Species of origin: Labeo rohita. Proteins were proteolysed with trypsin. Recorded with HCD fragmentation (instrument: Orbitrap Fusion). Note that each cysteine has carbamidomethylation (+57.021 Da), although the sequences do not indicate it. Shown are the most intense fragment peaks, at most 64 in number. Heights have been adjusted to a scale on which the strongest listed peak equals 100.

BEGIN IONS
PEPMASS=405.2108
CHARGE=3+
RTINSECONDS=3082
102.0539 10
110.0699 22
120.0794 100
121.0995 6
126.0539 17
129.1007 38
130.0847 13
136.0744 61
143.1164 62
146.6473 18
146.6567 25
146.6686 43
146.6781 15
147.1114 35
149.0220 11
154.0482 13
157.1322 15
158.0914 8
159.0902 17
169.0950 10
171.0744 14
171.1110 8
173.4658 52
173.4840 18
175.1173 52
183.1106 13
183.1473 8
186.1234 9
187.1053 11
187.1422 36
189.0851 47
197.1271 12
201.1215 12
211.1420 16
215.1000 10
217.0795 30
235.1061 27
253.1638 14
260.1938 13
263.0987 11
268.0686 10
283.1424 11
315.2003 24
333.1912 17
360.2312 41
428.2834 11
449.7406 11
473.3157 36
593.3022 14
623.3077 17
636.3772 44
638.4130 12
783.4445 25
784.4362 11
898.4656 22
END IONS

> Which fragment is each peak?
y1 = 175.1173; y3 = 360.2312; y4 = 473.3157; y5 = 636.3772; y6 = 783.4445; y7 = 898.4656; y7++ = 449.7406; b2 = 217.0795; y1-NH3 = 158.0914; a2 = 189.0851; imm. E = 102.0539; imm. F = 120.0794; imm. Y = 136.0744

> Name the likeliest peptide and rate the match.
SEVDFYLGKR
Certainty: secure
Alternatives: none close

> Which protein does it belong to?
ATP-binding cassette sub-family C member 5 (ROHU_017918, A0A498ND13), residues 434 to 443 (not unique: other genes encoding it, 2).

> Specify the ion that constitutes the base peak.
The ion observed at m/z 120.0794 is imm. F. It represents the immonium ion of phenylalanine.

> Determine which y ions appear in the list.
y1, y3, y4, y5, y6 and y7.